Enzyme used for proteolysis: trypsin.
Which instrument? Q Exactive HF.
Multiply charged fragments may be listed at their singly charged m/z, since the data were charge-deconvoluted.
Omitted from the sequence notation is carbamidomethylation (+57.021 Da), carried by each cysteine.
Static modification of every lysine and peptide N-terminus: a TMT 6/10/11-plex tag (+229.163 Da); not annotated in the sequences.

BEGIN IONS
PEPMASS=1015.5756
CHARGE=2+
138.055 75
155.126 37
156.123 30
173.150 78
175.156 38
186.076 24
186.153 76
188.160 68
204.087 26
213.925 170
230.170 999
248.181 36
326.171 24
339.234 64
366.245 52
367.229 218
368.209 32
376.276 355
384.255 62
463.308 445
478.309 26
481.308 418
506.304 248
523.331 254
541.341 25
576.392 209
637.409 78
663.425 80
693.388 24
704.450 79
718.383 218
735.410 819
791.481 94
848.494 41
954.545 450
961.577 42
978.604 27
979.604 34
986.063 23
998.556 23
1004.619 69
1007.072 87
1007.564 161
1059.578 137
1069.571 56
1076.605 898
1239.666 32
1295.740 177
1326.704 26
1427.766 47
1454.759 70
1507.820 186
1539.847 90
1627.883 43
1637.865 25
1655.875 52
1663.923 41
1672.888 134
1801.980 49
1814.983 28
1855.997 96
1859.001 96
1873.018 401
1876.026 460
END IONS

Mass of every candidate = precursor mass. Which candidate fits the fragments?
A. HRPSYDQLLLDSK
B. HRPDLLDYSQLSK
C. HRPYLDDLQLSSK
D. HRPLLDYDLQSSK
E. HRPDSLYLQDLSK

B: HRPDLLDYSQLSK. b and y ions matched: 6 for A, 19 for B, 9 for C, 10 for D and 10 for E.

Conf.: 0.99
Ions assigned: 376.276 (y1); 463.308 (y2); 576.392 (y3); 704.450 (y4); 791.481 (y5); 954.545 (y6); 1069.571 (y7); 1295.740 (y9); 1507.820 (y11); 1663.923 (y12); 367.229 (b1); 523.331 (b2); 735.410 (b4); 848.494 (b5); 961.577 (b6); 1076.605 (b7); 1239.666 (b8); 1326.704 (b9); 1454.759 (b10); 506.304 (b2-NH3); 718.383 (b4-NH3); 1059.578 (b7-NH3); 339.234 (a1); 326.171 (int. PDL); 230.170 (whole tag)